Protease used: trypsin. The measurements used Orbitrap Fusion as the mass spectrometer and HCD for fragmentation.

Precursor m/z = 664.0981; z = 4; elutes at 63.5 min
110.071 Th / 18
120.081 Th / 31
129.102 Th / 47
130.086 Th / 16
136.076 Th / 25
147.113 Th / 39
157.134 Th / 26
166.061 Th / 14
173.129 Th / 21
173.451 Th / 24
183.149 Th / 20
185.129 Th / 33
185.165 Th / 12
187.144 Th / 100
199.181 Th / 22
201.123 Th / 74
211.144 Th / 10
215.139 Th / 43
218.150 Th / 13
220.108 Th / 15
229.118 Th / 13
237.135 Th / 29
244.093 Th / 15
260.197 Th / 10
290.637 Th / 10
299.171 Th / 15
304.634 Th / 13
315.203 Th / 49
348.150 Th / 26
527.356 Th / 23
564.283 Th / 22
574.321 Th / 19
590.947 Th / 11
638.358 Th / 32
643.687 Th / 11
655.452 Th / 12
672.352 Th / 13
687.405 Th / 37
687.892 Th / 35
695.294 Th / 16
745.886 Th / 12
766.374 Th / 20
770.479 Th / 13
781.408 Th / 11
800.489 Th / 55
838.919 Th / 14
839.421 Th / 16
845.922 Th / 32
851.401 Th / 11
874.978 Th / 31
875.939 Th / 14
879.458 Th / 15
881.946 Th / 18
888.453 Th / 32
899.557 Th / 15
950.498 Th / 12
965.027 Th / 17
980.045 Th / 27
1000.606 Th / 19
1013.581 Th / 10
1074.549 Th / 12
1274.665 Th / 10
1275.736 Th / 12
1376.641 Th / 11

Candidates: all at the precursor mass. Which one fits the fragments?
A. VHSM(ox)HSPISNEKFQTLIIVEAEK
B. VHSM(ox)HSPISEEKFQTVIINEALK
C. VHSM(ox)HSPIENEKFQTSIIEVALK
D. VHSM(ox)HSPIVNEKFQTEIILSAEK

VHSM(ox)HSPISEEKFQTVIINEALK, listed as B. b and y ions matched in the spectrum: 7 for A, 14 for B, 8 for C and 7 for D.

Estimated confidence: high
Labelled peaks: 110.071 [Imm-H]; 120.081 [Imm-F]; 129.102 [y1-H2O]; 130.086 [y1-NH3]; 147.113 [y1]; 237.135 [b2]; 260.197 [y2]; 304.634 [b5 2+]; 348.150 [b6 2+]; 574.321 [y5]; 687.405 [y6]; 695.294 [b6]; 800.489 [y7]; 874.978 [y15 2+]; 899.557 [y8]; 980.045 [y17 2+]; 1000.606 [y9]; 1275.736 [y11]